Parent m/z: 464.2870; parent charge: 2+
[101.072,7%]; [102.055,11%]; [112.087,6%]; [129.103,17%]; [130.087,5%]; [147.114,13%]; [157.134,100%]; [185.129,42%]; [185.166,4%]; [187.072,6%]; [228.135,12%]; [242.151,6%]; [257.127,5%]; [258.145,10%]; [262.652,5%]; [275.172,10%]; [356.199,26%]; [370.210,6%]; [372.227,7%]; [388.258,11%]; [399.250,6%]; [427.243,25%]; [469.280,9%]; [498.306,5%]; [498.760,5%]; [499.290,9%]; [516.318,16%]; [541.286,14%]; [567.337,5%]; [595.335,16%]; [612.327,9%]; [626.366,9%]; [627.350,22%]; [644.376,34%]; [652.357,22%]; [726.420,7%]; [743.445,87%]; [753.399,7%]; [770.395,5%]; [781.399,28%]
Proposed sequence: AIVQQIQK
Confidence: 99%
Modified residues: none | Chemical formula: C41H74N12O12 | Precursor error: +4.9 ppm | Cleavages seen: 6 of 7 | From protein: Transcriptional regulator, AbrB domain protein (DEACI_2881, A0A8S0X6A3) | Protein positions: 2-9
Identified fragments: 157.134 is a2+, 743.445 is y6+, 185.129 is b2+, 644.376 is y5+, 627.350 is y5-NH3+, 129.103 is y1-H2O+, 516.318 is y4+, 147.114 is y1+, 228.135 is int VQ, 388.258 is y3+, 275.172 is y2+, 258.145 is y2-NH3+, 499.290 is y4-NH3+, 469.280 is int IVQQ, 101.072 is imm(Q), 372.227 is y6++, 726.420 is y6-NH3+, 242.151 is int QI, 370.210 is int QQI, 498.306 is y4-H2O+, 257.127 is int QQ, 130.087 is y1-NH3+

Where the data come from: The sample under study is from Acididesulfobacillus acetoxydans. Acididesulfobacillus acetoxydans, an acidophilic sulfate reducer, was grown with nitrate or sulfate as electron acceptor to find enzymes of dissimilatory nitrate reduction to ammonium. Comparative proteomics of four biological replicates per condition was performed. Sample details: strain: DSM 29876; material: cells; medium: anoxic basal medium with glycerol and yeast extract; time: mid-exponential phase; treatment: nitrate as electron acceptor (20 mM nitrate). The peptides result from digestion with trypsin. For these measurements the instrument was Orbitrap Exploris 480 and fragmentation was done by HCD.